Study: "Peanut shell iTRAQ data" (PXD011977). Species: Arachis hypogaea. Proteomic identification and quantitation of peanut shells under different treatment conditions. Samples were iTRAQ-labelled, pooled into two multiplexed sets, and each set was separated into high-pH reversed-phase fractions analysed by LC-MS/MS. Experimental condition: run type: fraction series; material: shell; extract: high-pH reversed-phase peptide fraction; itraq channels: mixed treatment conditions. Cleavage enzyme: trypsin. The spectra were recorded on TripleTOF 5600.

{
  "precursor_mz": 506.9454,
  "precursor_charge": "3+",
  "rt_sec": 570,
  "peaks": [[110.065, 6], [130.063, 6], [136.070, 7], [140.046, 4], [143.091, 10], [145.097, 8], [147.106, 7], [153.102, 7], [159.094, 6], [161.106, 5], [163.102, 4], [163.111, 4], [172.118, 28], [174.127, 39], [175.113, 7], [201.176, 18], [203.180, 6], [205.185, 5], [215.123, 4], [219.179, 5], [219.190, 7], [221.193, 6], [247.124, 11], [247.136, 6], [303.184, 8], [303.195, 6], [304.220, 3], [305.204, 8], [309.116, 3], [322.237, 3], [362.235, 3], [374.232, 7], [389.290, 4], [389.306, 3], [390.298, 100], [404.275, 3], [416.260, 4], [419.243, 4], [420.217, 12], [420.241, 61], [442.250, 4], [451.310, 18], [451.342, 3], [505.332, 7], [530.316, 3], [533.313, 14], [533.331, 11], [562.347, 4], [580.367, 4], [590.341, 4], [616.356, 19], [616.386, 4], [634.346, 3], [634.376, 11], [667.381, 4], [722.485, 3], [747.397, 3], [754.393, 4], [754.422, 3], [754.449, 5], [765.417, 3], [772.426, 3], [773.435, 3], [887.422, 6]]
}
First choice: (+304.21)-DLTMSSEK(+304.21)
Assignment confidence: high, 99%
Molecular formula: C50[13C]14H111N15[15N]2O22S
Precursor error: -5.1 ppm
Intensity explained: 25%
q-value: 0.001
Precursor neutral mass: 1517.814 Da
Identified fragments: 420.241 [b(1)] | 616.356 [b(3)-H2O] | 451.310 [y(1)] | 533.331 [b(2)] | 634.376 [b(3)] | 505.332 [a(2)] | 667.381 [y(3)] | 580.367 [y(2)] | 562.347 [y(2)-H2O] | 754.422 [y(4)] | 747.397 [b(4)-H2O] | 765.417 [b(4)]